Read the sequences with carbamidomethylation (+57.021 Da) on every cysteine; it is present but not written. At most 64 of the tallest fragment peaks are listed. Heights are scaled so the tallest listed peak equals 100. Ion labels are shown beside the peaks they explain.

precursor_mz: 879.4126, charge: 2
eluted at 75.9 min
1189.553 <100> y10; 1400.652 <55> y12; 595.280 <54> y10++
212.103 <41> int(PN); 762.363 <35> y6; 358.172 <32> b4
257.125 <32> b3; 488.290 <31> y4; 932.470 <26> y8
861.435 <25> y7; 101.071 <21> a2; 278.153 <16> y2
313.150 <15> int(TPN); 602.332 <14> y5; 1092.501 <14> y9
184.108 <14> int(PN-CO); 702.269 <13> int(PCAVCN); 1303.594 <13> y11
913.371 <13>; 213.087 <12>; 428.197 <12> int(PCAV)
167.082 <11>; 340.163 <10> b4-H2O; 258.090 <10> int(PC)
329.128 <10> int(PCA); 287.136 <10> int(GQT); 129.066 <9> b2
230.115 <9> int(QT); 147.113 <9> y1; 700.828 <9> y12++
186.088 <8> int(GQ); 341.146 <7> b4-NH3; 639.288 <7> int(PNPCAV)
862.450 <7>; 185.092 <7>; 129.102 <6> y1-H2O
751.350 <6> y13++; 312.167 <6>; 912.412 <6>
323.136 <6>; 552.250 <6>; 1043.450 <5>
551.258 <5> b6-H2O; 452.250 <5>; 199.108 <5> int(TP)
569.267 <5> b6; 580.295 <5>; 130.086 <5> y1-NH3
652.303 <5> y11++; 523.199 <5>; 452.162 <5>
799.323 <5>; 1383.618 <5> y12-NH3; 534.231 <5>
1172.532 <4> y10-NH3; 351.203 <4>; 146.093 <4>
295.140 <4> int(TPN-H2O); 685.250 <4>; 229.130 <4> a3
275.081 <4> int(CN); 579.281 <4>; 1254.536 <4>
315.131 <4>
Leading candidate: AGQTPNPCAVCNPLMK
Reliability: confident, 99%
Chemical formula: C72H120N22O23S3 | Precursor mass error: +2.7 ppm | Intensity explained: 85% | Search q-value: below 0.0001 | Measured neutral mass: 1756.811 Da | Order not shown by the fragments: A1-G2, P13-L14

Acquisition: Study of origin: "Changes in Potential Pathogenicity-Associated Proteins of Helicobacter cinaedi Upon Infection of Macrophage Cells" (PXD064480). Sample: Helicobacter cinaedi CCUG 18818 = ATCC BAA-847. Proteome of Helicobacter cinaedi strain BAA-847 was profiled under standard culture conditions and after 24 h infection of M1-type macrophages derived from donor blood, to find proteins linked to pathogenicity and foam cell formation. The sample: strain: ATCC BAA-847. The protein sample was treated with trypsin for digestion. The experiment used Q Exactive HF as its mass spectrometer.